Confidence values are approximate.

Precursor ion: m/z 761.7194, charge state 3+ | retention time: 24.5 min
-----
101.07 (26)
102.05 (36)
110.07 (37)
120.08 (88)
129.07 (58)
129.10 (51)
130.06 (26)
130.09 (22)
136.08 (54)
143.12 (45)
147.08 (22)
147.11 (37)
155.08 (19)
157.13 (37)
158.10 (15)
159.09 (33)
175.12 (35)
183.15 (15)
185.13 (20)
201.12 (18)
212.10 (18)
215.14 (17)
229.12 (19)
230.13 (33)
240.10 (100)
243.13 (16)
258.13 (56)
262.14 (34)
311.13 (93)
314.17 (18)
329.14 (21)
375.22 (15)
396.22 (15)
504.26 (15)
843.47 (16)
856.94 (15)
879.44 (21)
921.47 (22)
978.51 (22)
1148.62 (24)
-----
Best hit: EQAIEAVEQHGIVFIDEIDK (prob. 0.90)
Elemental formula: C101H159N25O35
Calculated mass: 2282.1430 Da
Error: -2.9 ppm
Intensity explained: 63%
Bonds covered: 9 of 19
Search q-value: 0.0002
Neutral mass: 2282.136 Da
Order not shown by the fragments: E1-A3, A6-H10, G11-I12, F14-E17
Fragment ions:
Q immonium: 101.07
a1+: 102.05
H immonium: 110.07
F immonium: 120.08
y1-H2O+: 129.10
y1-NH3+: 130.09
y1+: 147.11
AI-CO internal: 157.13
AI internal: 185.13
VE-CO internal: 201.12
IE-CO internal: 215.14
VE internal: 229.12
b2-H2O+: 240.10
IE internal: 243.13
y2+: 262.14
b3-H2O+: 311.13
AIE internal: 314.17
b3+: 329.14
y3+: 375.22
y15++: 856.94
y7+: 879.44
y16++: 921.47
y8+: 978.51
y10+: 1148.62

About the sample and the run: The digest was prepared with trypsin. Mass spectrometer Q Exactive HF, fragmentation HCD.